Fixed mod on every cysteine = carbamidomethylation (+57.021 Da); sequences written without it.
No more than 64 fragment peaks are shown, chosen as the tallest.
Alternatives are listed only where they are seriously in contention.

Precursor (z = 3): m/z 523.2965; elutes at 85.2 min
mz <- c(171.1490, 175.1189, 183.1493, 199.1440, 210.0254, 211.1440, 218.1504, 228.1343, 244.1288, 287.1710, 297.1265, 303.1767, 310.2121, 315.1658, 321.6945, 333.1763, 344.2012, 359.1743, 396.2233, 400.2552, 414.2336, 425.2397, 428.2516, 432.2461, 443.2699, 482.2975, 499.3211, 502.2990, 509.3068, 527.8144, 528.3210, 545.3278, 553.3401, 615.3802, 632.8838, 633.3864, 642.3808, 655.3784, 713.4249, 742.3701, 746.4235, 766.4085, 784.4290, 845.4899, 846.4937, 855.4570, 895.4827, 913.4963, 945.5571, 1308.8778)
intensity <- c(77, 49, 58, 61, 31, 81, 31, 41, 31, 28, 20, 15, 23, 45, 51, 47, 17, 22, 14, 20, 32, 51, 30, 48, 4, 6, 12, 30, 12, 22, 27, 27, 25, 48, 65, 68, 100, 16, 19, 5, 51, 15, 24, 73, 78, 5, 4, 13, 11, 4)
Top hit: IGSGLVQEAAPLVDKA (confident, 99%)
Modifications: none | Formula: C69H118N18O23 | Monoisotopic mass: 1566.8617 Da | Share of listed intensity explained: 38% | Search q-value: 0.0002 | Peptide ends: one end was not made by the enzyme | Order not fixed by the main ion series: I1-G4, V6-Q7, K15-A16
What each peak is:
  642.3808 y6
  425.2397 internal-PLVD
  321.6945 y6++
  432.2461 y4
  333.1763 y3
  315.1658 b4
  414.2336 y4-H2O
  218.1504 y2
  428.2516 b5
  287.1710 a4
  545.3278 y5
  784.4290 b8
  310.2121 internal-PLV
  400.2552 a5
  713.4249 y7
  655.3784 b7
  766.4085 b8-H2O
  913.4963 y9
  509.3068 b6-H2O
  855.4570 b9
  895.4827 y9-H2O

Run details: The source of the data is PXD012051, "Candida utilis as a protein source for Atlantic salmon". This sample is of Salmo salar origin. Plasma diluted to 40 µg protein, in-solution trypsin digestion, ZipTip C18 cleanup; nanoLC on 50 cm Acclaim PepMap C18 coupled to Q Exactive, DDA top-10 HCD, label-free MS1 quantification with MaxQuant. Sample conditions: material: blood plasma. Peptides were produced with trypsin as the protease. MS instrument: Q Exactive.